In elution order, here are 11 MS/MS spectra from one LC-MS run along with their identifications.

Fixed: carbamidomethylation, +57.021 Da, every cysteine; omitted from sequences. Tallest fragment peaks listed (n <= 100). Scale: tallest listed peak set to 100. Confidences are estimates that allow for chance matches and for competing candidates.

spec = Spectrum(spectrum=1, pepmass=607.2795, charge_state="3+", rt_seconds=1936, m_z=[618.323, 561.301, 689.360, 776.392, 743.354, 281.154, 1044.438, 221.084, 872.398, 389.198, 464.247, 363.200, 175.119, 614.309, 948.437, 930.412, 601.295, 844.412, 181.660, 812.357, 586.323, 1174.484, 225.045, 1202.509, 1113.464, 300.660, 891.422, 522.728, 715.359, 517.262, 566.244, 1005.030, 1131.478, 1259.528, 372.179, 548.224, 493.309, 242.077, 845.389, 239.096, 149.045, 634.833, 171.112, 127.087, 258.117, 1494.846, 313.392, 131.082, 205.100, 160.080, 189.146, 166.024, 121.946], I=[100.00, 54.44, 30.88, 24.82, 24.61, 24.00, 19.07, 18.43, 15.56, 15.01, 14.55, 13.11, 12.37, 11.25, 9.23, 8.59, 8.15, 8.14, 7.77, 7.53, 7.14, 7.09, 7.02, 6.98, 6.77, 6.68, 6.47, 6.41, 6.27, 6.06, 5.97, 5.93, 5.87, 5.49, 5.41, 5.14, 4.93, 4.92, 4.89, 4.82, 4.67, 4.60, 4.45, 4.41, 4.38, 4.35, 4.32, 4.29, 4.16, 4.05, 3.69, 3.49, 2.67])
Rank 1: MTRPGAEEGDSAGPTSTR (firm)
Ions assigned:
ion	m/z
y1+ +R	175.119
y3+ +ST	363.200
y4+ +T	464.247
y5+ +P	561.301
y5++	281.154
y6+ +G	618.323
y7+ +A	689.360
y8+ +S	776.392
y9+ +D	891.422
y10+ +G	948.437
b3+ +MTR	389.198
b6+ +PGA	614.309
b7+ +E	743.354
b7++	372.179
b8+ +E	872.398
b10+ +GD	1044.438
b10++	522.728
b11+ +S	1131.478
b11++	566.244
b12+ +A	1202.509
b13+ +G	1259.528
y6-NH3+	601.295
y6-H2O++	300.660
b11-H2O+	1113.464
a2+	205.100
a7+	715.359

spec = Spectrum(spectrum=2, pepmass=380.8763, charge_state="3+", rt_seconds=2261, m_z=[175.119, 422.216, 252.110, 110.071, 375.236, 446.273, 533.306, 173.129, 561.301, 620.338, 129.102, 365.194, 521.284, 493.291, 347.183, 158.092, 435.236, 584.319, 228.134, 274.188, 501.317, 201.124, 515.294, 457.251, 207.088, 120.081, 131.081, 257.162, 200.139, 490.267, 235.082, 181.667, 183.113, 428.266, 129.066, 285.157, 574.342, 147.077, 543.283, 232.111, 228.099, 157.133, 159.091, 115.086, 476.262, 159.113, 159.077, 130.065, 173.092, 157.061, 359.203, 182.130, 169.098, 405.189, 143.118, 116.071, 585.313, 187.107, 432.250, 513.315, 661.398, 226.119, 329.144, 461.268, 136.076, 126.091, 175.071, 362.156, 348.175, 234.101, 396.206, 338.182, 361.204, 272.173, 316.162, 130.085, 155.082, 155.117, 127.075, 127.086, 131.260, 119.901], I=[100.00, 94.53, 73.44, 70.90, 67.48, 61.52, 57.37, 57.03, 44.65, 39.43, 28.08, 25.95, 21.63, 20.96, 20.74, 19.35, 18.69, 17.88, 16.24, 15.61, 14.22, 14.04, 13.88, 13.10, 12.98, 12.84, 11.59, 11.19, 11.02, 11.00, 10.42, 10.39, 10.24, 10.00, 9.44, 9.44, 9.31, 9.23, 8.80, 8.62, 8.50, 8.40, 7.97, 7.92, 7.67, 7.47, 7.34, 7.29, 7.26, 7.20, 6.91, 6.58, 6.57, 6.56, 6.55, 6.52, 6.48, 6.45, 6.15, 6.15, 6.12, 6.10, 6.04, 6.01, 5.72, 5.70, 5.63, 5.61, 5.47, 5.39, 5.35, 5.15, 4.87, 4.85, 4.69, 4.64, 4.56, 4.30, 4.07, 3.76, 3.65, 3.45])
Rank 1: HNLGVSSATVR (firm)
Ions assigned:
ion	m/z
y1+ +R	175.119
y2+ +V	274.188
y3+ +T	375.236
y4+ +A	446.273
y5+ +S	533.306
y6+ +S	620.338
b2+ +HN	252.110
b3+ +L	365.194
b4+ +G	422.216
b5+ +V	521.284
b7++ +SS	348.175
y1-NH3+	158.092
y2-NH3+	257.162
y4-H2O+	428.266
y5-H2O+	515.294
b2-H2O+	234.101
b2-NH3+	235.082
b3-H2O+	347.183
b4-NH3+	405.189
a5+	493.291
SA-CO internal	131.081
SS-CO internal	147.077
AT-H2O internal	155.082
SS-H2O internal	157.061
SA internal	159.077
VS-CO internal	159.113
VS-H2O internal	169.098
AT internal	173.092
TV-CO internal	173.129
SS internal	175.071
TV-H2O internal	183.113
VS internal	187.107
NL-CO internal	200.139
TV internal	201.124
NL internal	228.134
NLG internal	285.157
imm. H	110.071

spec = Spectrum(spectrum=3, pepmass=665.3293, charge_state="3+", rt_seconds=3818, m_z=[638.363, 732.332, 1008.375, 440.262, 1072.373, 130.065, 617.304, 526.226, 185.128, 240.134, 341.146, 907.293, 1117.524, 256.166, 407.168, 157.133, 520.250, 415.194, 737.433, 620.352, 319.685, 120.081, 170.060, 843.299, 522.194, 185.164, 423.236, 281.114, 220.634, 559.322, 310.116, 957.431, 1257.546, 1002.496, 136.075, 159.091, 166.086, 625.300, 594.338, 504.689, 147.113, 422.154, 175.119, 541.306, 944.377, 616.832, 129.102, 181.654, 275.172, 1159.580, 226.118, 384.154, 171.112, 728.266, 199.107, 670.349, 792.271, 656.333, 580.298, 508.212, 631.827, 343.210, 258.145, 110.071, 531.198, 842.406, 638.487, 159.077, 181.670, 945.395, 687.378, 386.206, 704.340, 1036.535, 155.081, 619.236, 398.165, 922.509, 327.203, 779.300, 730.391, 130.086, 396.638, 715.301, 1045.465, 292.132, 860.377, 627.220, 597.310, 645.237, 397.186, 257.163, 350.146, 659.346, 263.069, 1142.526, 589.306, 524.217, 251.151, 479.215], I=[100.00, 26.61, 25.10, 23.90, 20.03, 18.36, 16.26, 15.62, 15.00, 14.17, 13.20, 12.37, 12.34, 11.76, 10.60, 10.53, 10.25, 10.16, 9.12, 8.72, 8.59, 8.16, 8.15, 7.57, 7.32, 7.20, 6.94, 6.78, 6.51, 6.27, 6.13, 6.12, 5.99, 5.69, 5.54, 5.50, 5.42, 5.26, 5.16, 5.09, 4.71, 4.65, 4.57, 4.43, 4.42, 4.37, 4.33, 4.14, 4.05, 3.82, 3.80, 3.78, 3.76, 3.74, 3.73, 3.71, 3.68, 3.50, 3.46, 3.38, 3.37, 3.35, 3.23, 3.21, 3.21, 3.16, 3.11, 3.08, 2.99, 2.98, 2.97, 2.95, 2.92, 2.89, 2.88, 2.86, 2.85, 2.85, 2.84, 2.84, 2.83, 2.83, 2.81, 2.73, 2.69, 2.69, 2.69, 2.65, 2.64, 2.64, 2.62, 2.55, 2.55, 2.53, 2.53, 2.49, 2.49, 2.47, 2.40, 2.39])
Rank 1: DPHGDPIPGADGQVPTPPAR (firm)
Ions assigned:
ion	m/z
y1+ +R	175.119
y3+ +PA	343.210
y4+ +P	440.262
y4++	220.634
y5+ +T	541.306
y6+ +P	638.363
y6++	319.685
y7+ +V	737.433
y9+ +GQ	922.509
y13++	631.827
b3+ +DPH	350.146
b4+ +G	407.168
b5+ +D	522.194
b7+ +PI	732.332
b8++ +P	415.194
b10+ +GA	957.431
b13+ +DGQ	1257.546
y4-NH3+	423.236
y6-H2O+	620.352
a7+	704.340
PGA internal	226.118
HGD internal	310.116
PGAD internal	341.146
PGADG internal	398.165
PGADGQ internal	526.226
PHGDPI internal	617.304
imm. H	110.071

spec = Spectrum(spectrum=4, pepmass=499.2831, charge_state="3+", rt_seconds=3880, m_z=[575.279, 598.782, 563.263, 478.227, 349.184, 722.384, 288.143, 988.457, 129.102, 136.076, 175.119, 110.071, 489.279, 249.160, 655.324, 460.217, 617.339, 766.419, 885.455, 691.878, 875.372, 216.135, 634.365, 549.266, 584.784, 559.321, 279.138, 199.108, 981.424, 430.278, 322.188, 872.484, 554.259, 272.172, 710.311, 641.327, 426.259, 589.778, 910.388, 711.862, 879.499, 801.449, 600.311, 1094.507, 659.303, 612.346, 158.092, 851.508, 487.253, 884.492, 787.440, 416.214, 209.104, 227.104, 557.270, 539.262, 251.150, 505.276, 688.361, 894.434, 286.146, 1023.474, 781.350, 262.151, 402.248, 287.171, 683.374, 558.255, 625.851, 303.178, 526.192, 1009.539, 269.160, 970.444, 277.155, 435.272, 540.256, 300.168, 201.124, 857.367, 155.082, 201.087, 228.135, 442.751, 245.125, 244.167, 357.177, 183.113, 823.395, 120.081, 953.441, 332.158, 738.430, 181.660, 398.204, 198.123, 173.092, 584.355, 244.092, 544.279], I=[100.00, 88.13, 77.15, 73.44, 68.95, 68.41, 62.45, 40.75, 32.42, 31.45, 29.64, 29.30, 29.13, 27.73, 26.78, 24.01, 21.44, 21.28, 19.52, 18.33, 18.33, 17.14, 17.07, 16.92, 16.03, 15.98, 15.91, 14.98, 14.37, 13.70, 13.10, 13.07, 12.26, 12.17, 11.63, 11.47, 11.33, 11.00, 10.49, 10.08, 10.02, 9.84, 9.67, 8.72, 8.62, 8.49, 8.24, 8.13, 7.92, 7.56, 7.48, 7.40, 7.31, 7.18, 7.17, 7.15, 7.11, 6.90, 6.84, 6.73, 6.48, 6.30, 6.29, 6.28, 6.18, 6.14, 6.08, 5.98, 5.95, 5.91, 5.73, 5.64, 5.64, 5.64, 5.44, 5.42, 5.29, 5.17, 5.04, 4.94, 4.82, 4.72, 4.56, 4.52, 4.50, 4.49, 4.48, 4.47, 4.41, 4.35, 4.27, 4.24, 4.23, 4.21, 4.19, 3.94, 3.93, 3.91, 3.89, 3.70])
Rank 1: LDNRLPGLQSVQR (firm)
Ions assigned:
ion	m/z
y1+ +R	175.119
y2+ +Q	303.178
y3+ +V	402.248
y4+ +S	489.279
y5+ +Q	617.339
y7+ +GL	787.440
y8+ +P	884.492
y8++	442.751
y11++ +NRL	634.365
y12++ +D	691.878
b5+	612.346
b7+ +PG	766.419
b8+ +L	879.499
y1-NH3+	158.092
y5-NH3+	600.311
y5-H2O++	300.168
y11-NH3++	625.851
a2+	201.124
a5+	584.355
a7+	738.430
a8+	851.508

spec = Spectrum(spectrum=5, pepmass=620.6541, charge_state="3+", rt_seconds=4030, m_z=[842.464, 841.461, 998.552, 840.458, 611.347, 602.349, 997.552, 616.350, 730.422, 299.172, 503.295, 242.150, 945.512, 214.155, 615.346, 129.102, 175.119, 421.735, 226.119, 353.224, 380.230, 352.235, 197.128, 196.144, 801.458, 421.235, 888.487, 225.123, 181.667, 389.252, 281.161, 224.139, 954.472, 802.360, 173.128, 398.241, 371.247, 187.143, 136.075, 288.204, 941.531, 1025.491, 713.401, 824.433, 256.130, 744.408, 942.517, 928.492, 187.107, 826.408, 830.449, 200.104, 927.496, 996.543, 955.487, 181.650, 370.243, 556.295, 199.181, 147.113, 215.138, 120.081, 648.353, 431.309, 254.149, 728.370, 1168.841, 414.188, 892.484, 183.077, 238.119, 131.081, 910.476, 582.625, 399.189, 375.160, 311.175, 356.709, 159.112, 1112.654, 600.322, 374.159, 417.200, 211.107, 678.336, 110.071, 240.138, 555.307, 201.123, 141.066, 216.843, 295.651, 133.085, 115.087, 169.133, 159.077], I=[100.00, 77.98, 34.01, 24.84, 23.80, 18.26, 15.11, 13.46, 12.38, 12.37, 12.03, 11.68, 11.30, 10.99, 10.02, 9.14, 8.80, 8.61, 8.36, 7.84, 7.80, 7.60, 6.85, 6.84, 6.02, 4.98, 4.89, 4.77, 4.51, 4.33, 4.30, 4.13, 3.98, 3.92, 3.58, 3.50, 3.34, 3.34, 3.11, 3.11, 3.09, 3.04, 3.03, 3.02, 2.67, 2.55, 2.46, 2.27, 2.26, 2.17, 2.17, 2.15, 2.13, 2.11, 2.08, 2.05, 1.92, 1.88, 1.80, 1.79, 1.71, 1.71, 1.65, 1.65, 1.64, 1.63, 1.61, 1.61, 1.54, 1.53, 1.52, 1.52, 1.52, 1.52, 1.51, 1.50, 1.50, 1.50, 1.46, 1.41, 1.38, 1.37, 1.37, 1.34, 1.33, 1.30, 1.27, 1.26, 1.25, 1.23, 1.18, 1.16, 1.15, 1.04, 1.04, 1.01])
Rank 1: VSSIENGDIGSAQVNTLR (good)
Ions assigned:
ion	m/z
y1+ +R	175.119
y2+ +L	288.204
y3+ +T	389.252
y4+ +N	503.295
y6+ +QV	730.422
y7+ +A	801.458
y8+ +S	888.487
y9+ +G	945.512
b2+ +VS	187.107
b8+	802.360
y6-NH3+	713.401
y6-H2O++	356.709
y9-H2O+	927.496
y9-NH3+	928.492
y14-H2O++	728.370
b3-H2O+	256.130
a2+	159.112
Probable second peptide in the scan: QLGVPQPETLR, charge 2, m/z 619.35; its peaks: b2+ 242.150, b3+ 299.172, b4+ 398.241, y5+ 615.346, y7+ 840.458, y9+ 996.543

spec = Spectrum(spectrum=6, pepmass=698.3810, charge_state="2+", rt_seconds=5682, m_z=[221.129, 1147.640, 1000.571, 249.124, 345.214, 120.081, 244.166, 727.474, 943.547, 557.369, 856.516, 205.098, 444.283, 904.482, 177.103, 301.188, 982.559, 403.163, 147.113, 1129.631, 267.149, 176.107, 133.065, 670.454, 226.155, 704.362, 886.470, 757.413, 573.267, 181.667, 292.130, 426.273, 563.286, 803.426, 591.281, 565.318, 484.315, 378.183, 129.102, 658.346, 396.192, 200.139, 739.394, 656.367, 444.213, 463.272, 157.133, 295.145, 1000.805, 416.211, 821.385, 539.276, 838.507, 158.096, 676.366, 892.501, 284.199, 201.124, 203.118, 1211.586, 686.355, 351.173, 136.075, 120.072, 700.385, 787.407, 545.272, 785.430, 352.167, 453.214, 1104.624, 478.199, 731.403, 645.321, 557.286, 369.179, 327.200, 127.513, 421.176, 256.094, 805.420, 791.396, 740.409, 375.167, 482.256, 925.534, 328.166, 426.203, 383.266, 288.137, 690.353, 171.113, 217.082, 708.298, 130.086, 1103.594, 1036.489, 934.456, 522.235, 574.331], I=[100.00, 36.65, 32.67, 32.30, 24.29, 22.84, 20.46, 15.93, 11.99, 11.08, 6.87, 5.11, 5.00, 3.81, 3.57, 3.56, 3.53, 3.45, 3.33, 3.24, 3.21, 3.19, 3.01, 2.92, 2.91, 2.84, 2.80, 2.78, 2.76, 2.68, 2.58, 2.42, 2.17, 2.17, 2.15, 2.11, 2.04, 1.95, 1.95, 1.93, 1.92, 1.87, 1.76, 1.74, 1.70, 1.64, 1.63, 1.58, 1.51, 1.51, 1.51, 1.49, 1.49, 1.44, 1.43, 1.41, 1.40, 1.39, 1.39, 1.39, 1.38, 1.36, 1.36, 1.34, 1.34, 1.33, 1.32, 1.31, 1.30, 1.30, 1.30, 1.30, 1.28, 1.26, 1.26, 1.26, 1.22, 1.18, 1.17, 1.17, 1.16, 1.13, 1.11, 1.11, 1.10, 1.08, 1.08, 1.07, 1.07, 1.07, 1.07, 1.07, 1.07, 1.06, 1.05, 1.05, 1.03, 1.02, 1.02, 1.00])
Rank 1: TFFGSEGILVTPK (firm)
Ions assigned:
ion	m/z
y1+ +K	147.113
y2+ +P	244.166
y3+ +T	345.214
y4+ +V	444.283
y5+ +L	557.369
y6+ +I	670.454
y7+ +G	727.474
y8+ +E	856.516
y9+ +S	943.547
y10+ +G	1000.571
y11+ +F	1147.640
b2+ +TF	249.124
b3+ +F	396.192
b4+ +G	453.214
y1-H2O+	129.102
y1-NH3+	130.086
y2-H2O+	226.155
y3-H2O+	327.200
y4-H2O+	426.273
y8-H2O+	838.507
y9-H2O+	925.534
y9-H2O++	463.272
y10-H2O+	982.559
y11-H2O+	1129.631
y11-H2O++	565.318
b3-H2O+	378.183
b5-H2O+	522.235
b7-H2O+	708.298
b8-H2O+	821.385
a2+	221.129
GI internal	171.113
FG-CO internal	177.103
VT internal	201.124
FG internal	205.098
SE internal	217.082
FF-CO internal	267.149
GIL internal	284.199
FGS internal	292.130
FF internal	295.145
FFG internal	352.167
GILV internal	383.266
FGSE internal	421.176
imm. F	120.081

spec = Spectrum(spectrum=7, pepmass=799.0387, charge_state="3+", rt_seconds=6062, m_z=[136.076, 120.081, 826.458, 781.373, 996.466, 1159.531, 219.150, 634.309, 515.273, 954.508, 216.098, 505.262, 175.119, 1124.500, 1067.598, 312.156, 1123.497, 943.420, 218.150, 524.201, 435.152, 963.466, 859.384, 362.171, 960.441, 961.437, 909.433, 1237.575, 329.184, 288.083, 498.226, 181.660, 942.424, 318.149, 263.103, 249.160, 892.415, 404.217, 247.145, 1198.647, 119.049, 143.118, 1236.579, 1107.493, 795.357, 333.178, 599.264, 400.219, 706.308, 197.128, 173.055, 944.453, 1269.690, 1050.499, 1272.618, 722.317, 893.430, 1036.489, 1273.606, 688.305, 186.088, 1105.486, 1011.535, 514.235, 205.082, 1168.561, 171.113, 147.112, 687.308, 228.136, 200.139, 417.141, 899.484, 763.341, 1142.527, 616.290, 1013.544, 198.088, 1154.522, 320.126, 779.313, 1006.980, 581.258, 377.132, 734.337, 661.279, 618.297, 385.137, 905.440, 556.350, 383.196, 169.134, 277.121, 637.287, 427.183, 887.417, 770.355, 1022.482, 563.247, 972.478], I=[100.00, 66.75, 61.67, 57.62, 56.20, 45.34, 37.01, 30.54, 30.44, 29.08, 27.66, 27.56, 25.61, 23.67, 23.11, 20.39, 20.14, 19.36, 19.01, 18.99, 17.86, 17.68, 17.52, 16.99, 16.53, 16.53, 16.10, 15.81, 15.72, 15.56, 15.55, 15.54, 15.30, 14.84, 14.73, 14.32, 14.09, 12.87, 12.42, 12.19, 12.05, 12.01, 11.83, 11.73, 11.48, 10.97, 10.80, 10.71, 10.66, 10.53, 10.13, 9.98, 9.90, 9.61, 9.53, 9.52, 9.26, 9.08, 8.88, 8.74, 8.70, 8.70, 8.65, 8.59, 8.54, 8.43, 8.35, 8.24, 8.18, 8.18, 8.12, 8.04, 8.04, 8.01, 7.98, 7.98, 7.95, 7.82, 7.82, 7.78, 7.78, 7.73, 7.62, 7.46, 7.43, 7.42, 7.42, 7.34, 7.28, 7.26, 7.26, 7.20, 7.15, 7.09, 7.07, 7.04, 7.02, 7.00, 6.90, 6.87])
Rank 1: FVDPVDGETYLYSQFETADAK (firm)
Ions assigned:
ion	m/z
y1+ +K	147.112
y2+ +A	218.150
y3+ +D	333.178
y4+ +A	404.217
y5+ +T	505.262
y6+ +E	634.309
y7+ +F	781.373
y8+ +Q	909.433
y9+ +S	996.466
y10+ +Y	1159.531
y11+ +L	1272.618
b2+ +FV	247.145
b3+ +D	362.171
b8+	859.384
b9+ +T	960.441
b10+ +Y	1123.497
b11+ +L	1236.579
y2-H2O+	200.139
y6-H2O+	616.290
y8-NH3+	892.415
b9-H2O+	942.424
b10-H2O+	1105.486
a2+	219.150
PV-CO internal	169.134
DG internal	173.055
PV internal	197.128
FE internal	277.121
VDP internal	312.156
DPVD internal	427.183
PVDGET internal	599.264
imm. F	120.081
imm. Y	136.076
b9+ M+1	961.437
b10+ M+1	1124.500
b11+ M+1	1237.575
Probable second peptide in the scan: TNLAMLQPTIPGWR, charge 2, m/z 799.43; its peaks: y1+ 175.119, b2+ 216.098, b3+ 329.184, b4+ 400.219, y4+ 515.273, y7+ 826.458, y9+ 1067.598, y10+ 1198.647

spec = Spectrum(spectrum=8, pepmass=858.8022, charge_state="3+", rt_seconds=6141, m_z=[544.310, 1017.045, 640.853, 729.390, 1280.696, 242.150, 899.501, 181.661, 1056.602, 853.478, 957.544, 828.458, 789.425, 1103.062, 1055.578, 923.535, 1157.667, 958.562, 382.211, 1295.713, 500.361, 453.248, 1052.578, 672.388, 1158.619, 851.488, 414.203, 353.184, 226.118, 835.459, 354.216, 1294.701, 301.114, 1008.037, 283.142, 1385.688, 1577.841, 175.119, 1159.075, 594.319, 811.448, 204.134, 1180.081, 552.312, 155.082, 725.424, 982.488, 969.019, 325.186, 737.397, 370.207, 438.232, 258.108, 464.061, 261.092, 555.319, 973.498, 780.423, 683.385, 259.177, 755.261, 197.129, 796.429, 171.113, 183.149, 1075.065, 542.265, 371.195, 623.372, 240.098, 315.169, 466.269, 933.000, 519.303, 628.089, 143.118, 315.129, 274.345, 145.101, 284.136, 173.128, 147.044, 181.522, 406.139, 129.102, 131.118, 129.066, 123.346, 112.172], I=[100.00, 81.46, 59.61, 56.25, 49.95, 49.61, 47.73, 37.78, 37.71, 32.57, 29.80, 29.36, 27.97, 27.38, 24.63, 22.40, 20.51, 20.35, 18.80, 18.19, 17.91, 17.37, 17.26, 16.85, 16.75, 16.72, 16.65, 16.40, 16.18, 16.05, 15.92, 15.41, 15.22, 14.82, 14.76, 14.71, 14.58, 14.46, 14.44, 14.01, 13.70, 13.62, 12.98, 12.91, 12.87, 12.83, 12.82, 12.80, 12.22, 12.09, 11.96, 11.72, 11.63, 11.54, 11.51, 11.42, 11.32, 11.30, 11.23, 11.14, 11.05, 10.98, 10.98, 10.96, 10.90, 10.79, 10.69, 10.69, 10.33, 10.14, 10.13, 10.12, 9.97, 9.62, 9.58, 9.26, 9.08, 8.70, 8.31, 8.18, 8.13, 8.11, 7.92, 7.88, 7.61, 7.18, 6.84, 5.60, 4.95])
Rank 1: EQLIAGLAGLAAGEPGAGVAVGQPGSVGK (good)
Ions assigned:
ion	m/z
y2+ +GK	204.134
y6+	544.310
y8+ +GQ	729.390
y9+ +V	828.458
y10+ +A	899.501
y12+ +GV	1055.578
y15+ +PGA	1280.696
y15++	640.853
b2+ +EQ	258.108
b3+ +L	371.195
b5+ +IA	555.319
b7+ +GL	725.424
b9+ +AG	853.478
b14+	1294.701
y1-H2O+	129.102
b2-H2O+	240.098
b3-H2O+	353.184
b4-H2O+	466.269
b6-H2O+	594.319
PGA internal	226.118
GQP internal	283.142
VGQP internal	382.211
PGAGVA internal	453.248
b14+ M+1	1295.713
Probable second peptide in the scan: GALQGDPASSLPDAHTVWVGDVLIR, charge 3, m/z 858.78; its peaks: b2+ 129.066, y1+ 175.119, b3+ 242.150, b4+ 370.207, y10+ 1157.667, y14+ 1577.841

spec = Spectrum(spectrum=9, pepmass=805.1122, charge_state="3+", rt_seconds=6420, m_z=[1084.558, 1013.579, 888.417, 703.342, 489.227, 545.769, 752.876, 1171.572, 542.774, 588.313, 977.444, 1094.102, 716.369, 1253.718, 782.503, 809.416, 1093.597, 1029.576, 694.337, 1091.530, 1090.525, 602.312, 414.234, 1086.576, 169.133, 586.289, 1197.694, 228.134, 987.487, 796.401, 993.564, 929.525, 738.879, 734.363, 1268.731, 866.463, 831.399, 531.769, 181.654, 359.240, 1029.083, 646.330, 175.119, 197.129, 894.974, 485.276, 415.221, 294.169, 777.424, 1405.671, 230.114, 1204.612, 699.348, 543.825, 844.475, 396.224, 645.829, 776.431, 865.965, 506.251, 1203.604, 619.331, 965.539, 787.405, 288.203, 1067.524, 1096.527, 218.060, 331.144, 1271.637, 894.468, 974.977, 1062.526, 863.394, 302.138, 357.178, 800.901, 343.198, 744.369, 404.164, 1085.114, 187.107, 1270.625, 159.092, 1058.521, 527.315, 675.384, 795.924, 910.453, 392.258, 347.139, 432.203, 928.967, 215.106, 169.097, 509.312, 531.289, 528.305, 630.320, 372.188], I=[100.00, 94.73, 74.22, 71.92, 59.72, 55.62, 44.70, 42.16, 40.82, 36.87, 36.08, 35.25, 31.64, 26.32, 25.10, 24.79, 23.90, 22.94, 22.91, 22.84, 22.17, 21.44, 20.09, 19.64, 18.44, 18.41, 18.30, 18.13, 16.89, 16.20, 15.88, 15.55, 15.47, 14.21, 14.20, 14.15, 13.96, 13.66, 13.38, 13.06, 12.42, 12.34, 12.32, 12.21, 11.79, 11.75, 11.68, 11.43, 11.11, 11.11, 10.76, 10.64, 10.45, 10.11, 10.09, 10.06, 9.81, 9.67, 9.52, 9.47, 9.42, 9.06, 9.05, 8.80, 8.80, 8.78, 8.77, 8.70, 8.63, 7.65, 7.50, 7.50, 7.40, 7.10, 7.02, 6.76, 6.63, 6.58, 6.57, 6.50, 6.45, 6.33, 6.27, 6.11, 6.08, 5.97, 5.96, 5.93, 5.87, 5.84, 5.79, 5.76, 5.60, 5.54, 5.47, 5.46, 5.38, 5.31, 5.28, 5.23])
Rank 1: VQEAGAGIVSLSGLYADPLGALRR (good)
Ions assigned:
ion	m/z
y1+ +R	175.119
y7+	782.503
y16++	844.475
y18++ +GI	929.525
y20++ +GA	993.564
y21++ +A	1029.083
y22++ +E	1093.597
b2+ +VQ	228.134
b3+ +E	357.178
b10-H2O+	894.468
y21++ M+1	1029.576
y22++ M+1	1094.102
Probable second peptide in the scan: RHPDLDENLISDVILGCVSPVGDQGGDIAR, charge 4, m/z 805.15; its peaks: b2+ 294.169, y3+ 359.240, b4+ 506.251, y5+ 531.289, y6+ 588.313, b5+ 619.331, y7+ 716.369, b6+ 734.363, y8+ 831.399, y9+ 888.417, b8+ 977.444, y10+ 987.487, b9+ 1090.525, y12+ 1171.572, b10+ 1203.604, b12+ 1405.671

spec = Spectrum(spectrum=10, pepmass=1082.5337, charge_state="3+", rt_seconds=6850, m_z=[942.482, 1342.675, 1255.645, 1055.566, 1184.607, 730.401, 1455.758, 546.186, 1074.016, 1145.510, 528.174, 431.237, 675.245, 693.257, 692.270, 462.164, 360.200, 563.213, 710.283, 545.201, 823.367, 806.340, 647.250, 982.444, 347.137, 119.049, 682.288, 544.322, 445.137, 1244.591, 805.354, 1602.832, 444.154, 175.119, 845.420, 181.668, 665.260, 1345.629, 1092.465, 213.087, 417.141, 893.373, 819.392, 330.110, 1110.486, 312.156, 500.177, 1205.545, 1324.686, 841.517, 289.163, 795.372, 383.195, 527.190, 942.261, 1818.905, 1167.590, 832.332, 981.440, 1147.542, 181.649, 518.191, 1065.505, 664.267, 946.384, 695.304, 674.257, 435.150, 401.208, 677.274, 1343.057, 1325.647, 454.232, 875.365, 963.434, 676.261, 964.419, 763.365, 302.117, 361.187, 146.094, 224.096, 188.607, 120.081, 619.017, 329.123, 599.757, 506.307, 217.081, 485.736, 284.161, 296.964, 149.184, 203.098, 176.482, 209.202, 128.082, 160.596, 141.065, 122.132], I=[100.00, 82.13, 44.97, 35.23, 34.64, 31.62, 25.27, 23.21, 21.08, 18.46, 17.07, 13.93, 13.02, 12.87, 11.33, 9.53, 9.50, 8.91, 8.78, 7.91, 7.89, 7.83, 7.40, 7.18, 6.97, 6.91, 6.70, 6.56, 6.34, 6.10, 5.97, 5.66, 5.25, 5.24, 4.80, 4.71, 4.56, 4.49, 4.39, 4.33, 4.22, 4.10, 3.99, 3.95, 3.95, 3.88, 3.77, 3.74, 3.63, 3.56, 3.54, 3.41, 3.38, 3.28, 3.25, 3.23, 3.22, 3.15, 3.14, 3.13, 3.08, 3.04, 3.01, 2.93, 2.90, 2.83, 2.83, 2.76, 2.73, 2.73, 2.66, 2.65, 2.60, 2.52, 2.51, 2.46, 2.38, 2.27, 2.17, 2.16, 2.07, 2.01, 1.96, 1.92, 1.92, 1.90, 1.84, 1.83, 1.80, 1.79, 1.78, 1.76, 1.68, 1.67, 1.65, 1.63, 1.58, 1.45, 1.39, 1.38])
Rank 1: AAGFTVTDVGNLSLPDVAATTVYYTEVEGER (good)
Ions assigned:
ion	m/z
y1+ +R	175.119
y3+ +GE	361.187
y7+	819.392
y8+ +Y	982.444
y9+ +Y	1145.510
y10+ +V	1244.591
y11+ +T	1345.629
b8+	763.365
y8-H2O+	964.419
imm. F	120.081

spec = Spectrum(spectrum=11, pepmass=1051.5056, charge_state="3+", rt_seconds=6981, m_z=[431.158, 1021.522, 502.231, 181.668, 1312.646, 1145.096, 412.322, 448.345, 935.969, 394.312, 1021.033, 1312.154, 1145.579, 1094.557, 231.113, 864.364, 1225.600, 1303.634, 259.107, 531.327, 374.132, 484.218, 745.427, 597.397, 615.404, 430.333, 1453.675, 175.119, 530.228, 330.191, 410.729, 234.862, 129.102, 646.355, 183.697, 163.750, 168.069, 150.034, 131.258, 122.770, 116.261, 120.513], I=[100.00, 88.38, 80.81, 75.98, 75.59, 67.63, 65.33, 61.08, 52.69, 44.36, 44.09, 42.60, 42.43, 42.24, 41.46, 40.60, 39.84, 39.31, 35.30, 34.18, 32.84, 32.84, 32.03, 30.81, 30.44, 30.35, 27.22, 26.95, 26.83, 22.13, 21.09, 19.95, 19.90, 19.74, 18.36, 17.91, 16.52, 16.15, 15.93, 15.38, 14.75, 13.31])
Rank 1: [-17.0265]-QFDGVGNYTFGLAEQAVFHEVDVDKIDR (good)
Ions assigned:
ion	m/z
y1+ +R	175.119
y4+ +KID	531.327
y5+ +D	646.355
y6+ +V	745.427
y10+	1225.600
y16++	935.969
y18++ +GL	1021.033
y19++ +F	1094.557
y20++ +T	1145.096
y23++ +GNY	1312.154
b2+ +[-17.0265]-QF	259.107
b3+ +D	374.132
b4+ +G	431.158
b5+ +V	530.228
b8+ +GNY	864.364
y23-NH3++	1303.634
a2+	231.113
a5+	502.231
y23++ M+1	1312.646

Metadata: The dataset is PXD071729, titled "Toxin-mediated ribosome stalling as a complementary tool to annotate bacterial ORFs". Material from Mycobacterium tuberculosis H37Rv was analysed. Cultures induced with anhydrotetracycline 36 h, labelled with azidohomoalanine 12 h; newly synthesized proteins captured on alkyne click-chemistry resin, on-column trypsin digestion; label-free LC-MS/MS on Orbitrap Eclipse. The protease here was trypsin. Instrument | Orbitrap Eclipse.